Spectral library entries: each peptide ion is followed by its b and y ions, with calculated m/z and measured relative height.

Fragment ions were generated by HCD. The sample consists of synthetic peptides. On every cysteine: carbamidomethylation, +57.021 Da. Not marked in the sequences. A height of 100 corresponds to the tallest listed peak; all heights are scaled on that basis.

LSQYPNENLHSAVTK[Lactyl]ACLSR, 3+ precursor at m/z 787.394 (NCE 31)
175.119	100	y1
201.123	5	b2
262.151	3	y2
329.182	7	b3
375.235	3	y3
492.245	1	b4
589.298	3	b5
877.939	3	b15^2
907.467	1	y7
913.458	1	b16^2
934.968	2	y16^2
1059.510	1	b9
1554.755	1	b14

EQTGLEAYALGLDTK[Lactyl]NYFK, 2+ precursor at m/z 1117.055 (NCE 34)
147.113	27	y1
258.108	44	b2
294.181	32	y2
457.245	31	y3
571.287	58	y4
771.404	42	y5
872.451	69	y6
987.478	41	y7
1100.562	19	y8
1157.584	100	y9
1270.668	59	y10
1341.705	62	y11
1504.768	29	y12
1704.848	13	y14

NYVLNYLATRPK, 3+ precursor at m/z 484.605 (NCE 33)
147.113	10	y1
244.166	10	y2
278.114	16	b2
343.221	2	y6^2
377.182	13	b3
400.267	4	y3
424.753	5	y7^2
481.775	5	y8^2
490.266	5	b4
501.314	23	y4
538.317	17	y9^2
572.352	100	y5
587.851	8	y10^2
604.309	4	b5
685.436	42	y6
767.372	3	b6
848.499	22	y7
962.542	20	y8
1075.626	5	y9

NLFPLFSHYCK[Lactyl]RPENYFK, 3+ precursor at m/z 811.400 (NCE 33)
147.113	51	y1
228.134	100	b2
375.203	66	b3
1119.562	28	b9
1279.593	27	b10

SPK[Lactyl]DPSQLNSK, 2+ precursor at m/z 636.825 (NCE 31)
147.113	14	y1
185.092	20	b2
234.145	19	y2
348.188	24	y3
385.208	43	b3
461.272	8	y4
463.235	1	b8^2
500.235	45	b4
544.783	2	y9^2
589.330	3	y5
593.309	54	y10^2
597.288	3	b5
676.362	6	y6
684.320	1	b6
773.415	100	y7
812.378	4	b7
888.442	37	y8
925.463	3	b8
1039.505	3	b9
1088.558	18	y9
1185.611	1	y10

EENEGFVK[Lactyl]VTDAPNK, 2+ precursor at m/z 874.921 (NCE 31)
147.113	86	y1
259.092	15	b2
261.156	19	y2
358.208	61	y3
373.135	4	b3
429.246	100	y4
544.273	18	y5
645.320	37	y6
660.801	5	b11^2
696.320	12	b12^2
706.268	16	b6
744.389	50	y7
805.336	7	b7
944.505	28	y8
1043.573	24	y9
1190.642	4	y10
1247.663	22	y11
1376.706	2	y12
1490.749	4	y13

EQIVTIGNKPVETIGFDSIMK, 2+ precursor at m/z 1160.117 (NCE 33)
147.113	49	y1
258.108	100	b2
278.153	20	y2
371.193	55	b3
478.269	29	y4
797.386	26	y7
1011.518	18	y9
1140.561	16	y10
1336.682	86	y12
1635.841	20	y15
1748.925	17	y16
1849.973	27	y17

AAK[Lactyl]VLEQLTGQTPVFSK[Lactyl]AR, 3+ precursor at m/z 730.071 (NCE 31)
143.081	4	b2
175.119	7	y1
223.640	1	y3^2
246.156	4	y2
340.690	1	y5^2
342.700	2	b6^2
343.198	66	b3
390.224	1	y6^2
406.729	5	b7^2
438.751	20	y7^2
442.266	21	b4
446.272	4	y3
463.271	1	b8^2
489.274	7	y8^2
513.795	3	b9^2
533.304	15	y4
542.306	3	b10^2
553.304	1	y9^2
555.350	12	b5
606.335	1	b11^2
632.338	1	y11^2
656.859	1	b12^2
680.373	38	y5
684.393	10	b6
705.385	1	b13^2
779.441	11	y6
812.451	11	b7
817.431	1	y14^2
828.454	1	b15^2
876.494	100	y7
923.507	1	y16^2
925.535	7	b8
977.541	17	y8
1007.546	1	b18^2
1023.565	1	y17^2
1026.583	3	b9
1083.604	1	b10
1105.600	4	y9
1162.621	12	y10
1211.663	1	b11
1263.669	7	y11
1312.711	1	b12
1376.753	1	y12

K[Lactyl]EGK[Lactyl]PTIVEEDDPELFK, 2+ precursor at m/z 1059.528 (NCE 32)
147.113	16	y1
294.181	30	y2
330.166	76	b2
387.187	71	b3
407.265	10	y3
587.304	79	b4
633.361	49	y5
717.854	5	y12^2
748.388	25	y6
766.380	22	y13^2
785.404	1	b6
791.878	1	b13^2
898.488	2	b7
959.470	6	y16^2
992.457	7	y8
997.556	6	b8
1121.500	21	y9
1220.568	19	y10
1333.652	2	y11
1434.700	1	y12
1531.753	100	y13
1731.869	5	y14